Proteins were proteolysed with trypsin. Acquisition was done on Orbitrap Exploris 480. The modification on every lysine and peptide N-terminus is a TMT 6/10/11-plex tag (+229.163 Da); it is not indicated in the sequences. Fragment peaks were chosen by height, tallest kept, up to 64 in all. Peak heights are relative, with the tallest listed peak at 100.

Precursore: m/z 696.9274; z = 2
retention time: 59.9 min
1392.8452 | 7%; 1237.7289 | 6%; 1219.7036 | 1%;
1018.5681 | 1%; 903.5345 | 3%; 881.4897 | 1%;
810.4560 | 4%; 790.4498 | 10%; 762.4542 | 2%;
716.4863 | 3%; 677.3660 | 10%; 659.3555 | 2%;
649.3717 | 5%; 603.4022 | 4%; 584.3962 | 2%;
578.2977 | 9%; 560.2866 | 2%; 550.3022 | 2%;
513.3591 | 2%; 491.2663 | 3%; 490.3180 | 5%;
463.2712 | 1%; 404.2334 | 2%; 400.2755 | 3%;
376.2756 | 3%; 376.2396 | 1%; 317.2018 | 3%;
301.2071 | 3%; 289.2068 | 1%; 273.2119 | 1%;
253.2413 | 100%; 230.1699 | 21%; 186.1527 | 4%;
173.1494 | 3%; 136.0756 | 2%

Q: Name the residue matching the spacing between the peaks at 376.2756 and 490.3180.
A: The gap equals 114.0424 and corresponds to asparagine (N), which has a residue mass of 114.0429.

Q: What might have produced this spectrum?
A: SSSSVLINK
Confidence in the match: 99%

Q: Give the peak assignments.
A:
376.2756  y1 +K
490.3180  y2 +N
603.4022  y3 +I
716.4863  y4 +L
317.2018  b1 +S
404.2334  b2 +S
491.2663  b3 +S
578.2977  b4 +S
677.3660  b5 +V
790.4498  b6 +L
903.5345  b7 +I
560.2866  b4-H2O
659.3555  b5-H2O
289.2068  a1
376.2396  a2
463.2712  a3
550.3022  a4
649.3717  a5
762.4542  a6
1392.8452  precursor
230.1699  intact tag

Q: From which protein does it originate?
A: Pleckstrin homology domain-containing family G member 1 (PLEKHG1, Q9ULL1), residues 1183 to 1191.

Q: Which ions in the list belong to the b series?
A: b1, b2, b3, b4, b5, b6 and b7.

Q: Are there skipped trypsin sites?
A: Missed sites: 0.

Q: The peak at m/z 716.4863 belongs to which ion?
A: The peak at m/z 716.4863 is the ion y4, which here means the last 4 residues (LINK), charge 1+.